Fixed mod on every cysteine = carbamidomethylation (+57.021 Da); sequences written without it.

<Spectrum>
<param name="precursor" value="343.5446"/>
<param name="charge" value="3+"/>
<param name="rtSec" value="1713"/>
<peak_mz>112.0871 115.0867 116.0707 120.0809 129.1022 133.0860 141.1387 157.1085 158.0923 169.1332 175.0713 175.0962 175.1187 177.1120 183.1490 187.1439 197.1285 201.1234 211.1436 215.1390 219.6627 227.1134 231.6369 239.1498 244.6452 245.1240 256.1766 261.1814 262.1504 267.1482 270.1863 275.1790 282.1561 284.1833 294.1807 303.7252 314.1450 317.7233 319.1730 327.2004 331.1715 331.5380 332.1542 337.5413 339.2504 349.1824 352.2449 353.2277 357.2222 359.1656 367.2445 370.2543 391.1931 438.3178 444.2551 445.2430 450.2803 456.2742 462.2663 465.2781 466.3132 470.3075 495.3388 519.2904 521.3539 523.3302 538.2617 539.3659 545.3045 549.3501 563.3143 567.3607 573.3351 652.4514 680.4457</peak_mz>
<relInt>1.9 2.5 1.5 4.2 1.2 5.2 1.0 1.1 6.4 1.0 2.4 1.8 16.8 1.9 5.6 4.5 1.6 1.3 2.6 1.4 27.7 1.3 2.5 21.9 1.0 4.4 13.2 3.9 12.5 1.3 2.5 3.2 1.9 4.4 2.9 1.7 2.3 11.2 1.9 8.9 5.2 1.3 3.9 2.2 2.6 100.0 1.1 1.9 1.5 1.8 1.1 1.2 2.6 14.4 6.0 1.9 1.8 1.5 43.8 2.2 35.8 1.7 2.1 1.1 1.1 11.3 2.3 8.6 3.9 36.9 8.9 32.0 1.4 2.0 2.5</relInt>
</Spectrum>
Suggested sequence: VRPLTLSSR
Certainty: firm
Not ruled out: none close
Chemical formula: C44H81N15O13; Theoretical neutral mass: 1027.6138 Da; Explained intensity: 78%; Cleavages seen: 8 of 8; From protein: Kallikrein-11 (KLK11, Q9UBX7); Location: 158-166; Taxon: Homo sapiens; Order not shown by the fragments: none
Annotation: y1 (175.1187), y2 (262.1504), y3 (349.1824), y3++ (175.0962), y4 (462.2663), y4++ (231.6369), y5 (563.3143), y8++ (465.2781), b2 (256.1766), b3 (353.2277), b4 (466.3132), b5 (567.3607), b5++ (284.1833), b6 (680.4457), y1-H2O (157.1085), y1-NH3 (158.0923), y2-NH3 (245.1240), y3-H2O (331.1715), y3-NH3 (332.1542), y4-H2O (444.2551), y4-NH3 (445.2430), y5-H2O (545.3045), y8-H2O++ (456.2742), b2-NH3 (239.1498), b2-NH3++ (120.0809), b5-H2O (549.3501), b5-H2O++ (275.1790), a4 (438.3178), a5 (539.3659), a6 (652.4514), prec-H2O+++ (337.5413), SS internal (175.0713), PL-CO internal (183.1490), LT-CO internal (187.1439), LT-H2O internal (197.1285), LS internal (201.1234), PL internal (211.1436), LT internal (215.1390), RPL internal (367.2445), immonium R-NH3 (112.0871)

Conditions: Biological source: Homo sapiens. Fragmented by HCD.